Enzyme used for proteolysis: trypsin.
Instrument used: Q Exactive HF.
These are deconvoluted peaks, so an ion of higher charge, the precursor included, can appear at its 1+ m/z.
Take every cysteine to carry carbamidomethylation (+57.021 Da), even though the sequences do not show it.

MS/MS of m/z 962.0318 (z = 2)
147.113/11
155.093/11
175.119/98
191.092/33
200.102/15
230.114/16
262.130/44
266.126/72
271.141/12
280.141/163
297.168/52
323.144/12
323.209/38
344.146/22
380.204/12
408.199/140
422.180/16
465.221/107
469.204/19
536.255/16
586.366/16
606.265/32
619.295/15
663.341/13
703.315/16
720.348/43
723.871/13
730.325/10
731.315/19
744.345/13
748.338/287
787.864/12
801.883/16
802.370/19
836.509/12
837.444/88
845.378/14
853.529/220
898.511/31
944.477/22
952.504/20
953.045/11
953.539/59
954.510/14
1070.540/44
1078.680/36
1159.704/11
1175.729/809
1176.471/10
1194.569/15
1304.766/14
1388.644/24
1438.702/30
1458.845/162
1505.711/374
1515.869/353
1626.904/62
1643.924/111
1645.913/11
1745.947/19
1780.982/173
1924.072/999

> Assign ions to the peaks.
* 175.119 = y1 +R
* 586.366 = y5
* 853.529 = y8 +PGL
* 1078.680 = y10 +PK
* 1175.729 = y11 +P
* 1304.766 = y12 +E
* 1458.845 = y14 +PG
* 1515.869 = y15 +G
* 1643.924 = y16 +Q
* 1780.982 = y17 +H
* 280.141 = b3 +AAH
* 408.199 = b4 +Q
* 465.221 = b5 +G
* 619.295 = b7 +PG
* 748.338 = b8 +E
* 1070.540 = b11 +PPK
* 1626.904 = y16-NH3
* 262.130 = b3-H2O
* 730.325 = b8-H2O
* 731.315 = b8-NH3
* 380.204 = a4
* 720.348 = a8
* 266.126 = internal HQ
* 323.144 = internal HQG
* 323.209 = internal PPK

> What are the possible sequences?
1. AAHQGPGEPPKPGLGLQIR [99%]

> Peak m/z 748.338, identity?
Identity of m/z 748.338: b8 - the first 8 residues (AAHQGPGE), charge 1+.

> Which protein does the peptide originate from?
Deazaflavin-dependent nitroreductase (ddn2, A0ABY3Z5S1), residues 183 to 201.

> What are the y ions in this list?
y1, y5, y8, y10, y11, y12, y14, y15, y16 and y17.

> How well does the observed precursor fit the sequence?
Since the calculated m/z is 962.0316, the error works out to +0.2 ppm.